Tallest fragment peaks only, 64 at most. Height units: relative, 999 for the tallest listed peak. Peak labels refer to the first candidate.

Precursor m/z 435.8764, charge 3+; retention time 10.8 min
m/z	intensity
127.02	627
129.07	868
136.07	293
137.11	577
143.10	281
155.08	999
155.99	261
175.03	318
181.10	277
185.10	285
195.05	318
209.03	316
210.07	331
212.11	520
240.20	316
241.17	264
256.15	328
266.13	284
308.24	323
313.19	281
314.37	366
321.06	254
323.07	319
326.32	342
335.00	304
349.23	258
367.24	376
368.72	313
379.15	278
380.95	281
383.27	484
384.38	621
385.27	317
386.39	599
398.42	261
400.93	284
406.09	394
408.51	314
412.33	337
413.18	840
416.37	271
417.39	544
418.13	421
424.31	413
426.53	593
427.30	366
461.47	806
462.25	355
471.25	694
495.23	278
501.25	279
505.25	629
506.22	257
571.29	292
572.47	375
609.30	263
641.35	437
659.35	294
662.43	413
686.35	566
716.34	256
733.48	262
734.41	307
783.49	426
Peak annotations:
- 185.10: y1
- 256.15: y2
- 384.38: y3
- 418.13: b9++
- 471.25: y4
- 495.23: a5
- 572.47: y5
- 659.35: b7-H2O
- 686.35: y7
- 716.34: b8-H2O
- 734.41: b8
- 783.49: y8
Possible identities:
#1 EQGHAPGGTSQAR(+10.01) (0.99)
Mods: a heavy SILAC label on R13
Elemental formula: C45[13C]6H82N16[15N]4O20
Theoretical neutral mass: 1304.6097 Da
Precursor error: -1.8 ppm
Bonds covered: 7 of 12
Neutral mass: 1304.607 Da
Order not fixed by the main ion series: E1-A5

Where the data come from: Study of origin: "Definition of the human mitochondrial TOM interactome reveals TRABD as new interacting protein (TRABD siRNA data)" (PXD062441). Sample species: Homo sapiens. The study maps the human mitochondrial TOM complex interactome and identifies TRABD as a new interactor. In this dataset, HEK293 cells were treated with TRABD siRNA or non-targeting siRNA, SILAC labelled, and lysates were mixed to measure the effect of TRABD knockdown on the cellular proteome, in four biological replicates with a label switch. SILAC-labelled HEK293 Flp-In T-REx cells, siRNA knockdown for 72 h, equal lysate amounts mixed, urea lysis, reduction/alkylation, tryptic in-solution digestion; Vanquish Neo UHPLC coupled to Orbitrap Ascend Tribrid. The sample: strain: HEK293 Flp-In T-REx; material: whole cell lysate; medium: SILAC DMEM high glucose with 10% dialyzed FBS; time: 72 h after siRNA transfection; silac mix: TRABD siRNA versus non-targeting siRNA. Proteins were proteolysed with trypsin. Spectra from Orbitrap Ascend, fragmentation method HCD. Fragment masses are of low resolution, good to about 0.5 m/z.